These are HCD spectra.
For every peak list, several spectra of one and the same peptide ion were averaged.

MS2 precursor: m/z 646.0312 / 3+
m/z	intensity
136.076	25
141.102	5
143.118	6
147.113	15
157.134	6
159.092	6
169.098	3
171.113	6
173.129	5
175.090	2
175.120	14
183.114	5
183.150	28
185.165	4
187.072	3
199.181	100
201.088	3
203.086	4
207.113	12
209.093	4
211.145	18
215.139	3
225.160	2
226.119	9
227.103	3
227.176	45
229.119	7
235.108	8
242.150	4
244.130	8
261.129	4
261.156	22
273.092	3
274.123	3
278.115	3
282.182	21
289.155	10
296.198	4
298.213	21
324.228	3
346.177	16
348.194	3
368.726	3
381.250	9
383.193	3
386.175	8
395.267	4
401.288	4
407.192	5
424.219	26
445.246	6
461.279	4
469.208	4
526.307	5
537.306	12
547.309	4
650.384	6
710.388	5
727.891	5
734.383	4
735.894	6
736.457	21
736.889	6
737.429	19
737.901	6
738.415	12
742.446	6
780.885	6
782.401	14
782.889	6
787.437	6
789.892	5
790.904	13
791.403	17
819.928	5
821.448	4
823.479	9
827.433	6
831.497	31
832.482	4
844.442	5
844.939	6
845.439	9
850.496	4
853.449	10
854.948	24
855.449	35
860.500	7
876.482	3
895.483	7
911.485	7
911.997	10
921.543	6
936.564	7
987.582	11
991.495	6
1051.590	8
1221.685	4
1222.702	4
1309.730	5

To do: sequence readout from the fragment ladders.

Precursor m/z 646.0312, charge 3+, neutral mass 1935.072 Da.

y series, C-terminal end first, starting from the mass of water plus a proton (19.018):
y1 147.113: +128.095 = K
y2 261.156: +114.043 = N
y3 424.219: +163.063 = Y
y4 537.306: +113.087 = L/I
y5 650.384: +113.078 = L/I
y6 737.429: +87.045 = S
y7 850.496: +113.067 = L/I
y8 921.543: +71.047 = A
Taking the last y ion from MH+ leaves 1014.54 = an open gap

b series (read from the N-terminus; start 1.007, a proton):
b2 227.176: +226.169 = perhaps L/I + L/I
b3 298.213: +71.037 = A
b? 787.437: +489.224 = an open gap

Across the two ladders, b 787.437 to the complement of y 921.543: 228.11 = tentatively D + L/I, or E + V, or M + P, order unknown

These steps get as far as (226.169 Da)A(489.224 Da)(228.11 Da)ALSLLYNK, leaving the gaps open. Leu and Ile weigh the same, so both are written L.

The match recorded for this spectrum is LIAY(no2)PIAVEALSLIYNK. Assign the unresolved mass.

LI accounts for the 226.169 gap (calc. 226.168).
Y(no2)PIA accounts for the 489.224 gap (calc. 489.222).
VE accounts for the 228.11 gap (calc. 228.111).
Its calculated mass is 1935.072 Da, and the precursor gives 1935.072.

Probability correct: 99%
Identified fragments:
ion	m/z
immonium Y	136.076
y1	147.113
a2	199.181
b2	227.176
y2-17	244.130
y2	261.156
int(PIA)	282.182
b3	298.213
int(PIAV)	381.250
y3-17	407.192
y3	424.219
y8^2+	461.279
y4	537.306
y5	650.384
y6	737.429
b7	787.437
y14^2+	819.928
y7-18	832.482
y7	850.496
y15^2+	855.449
y16^2+	911.997
y8	921.543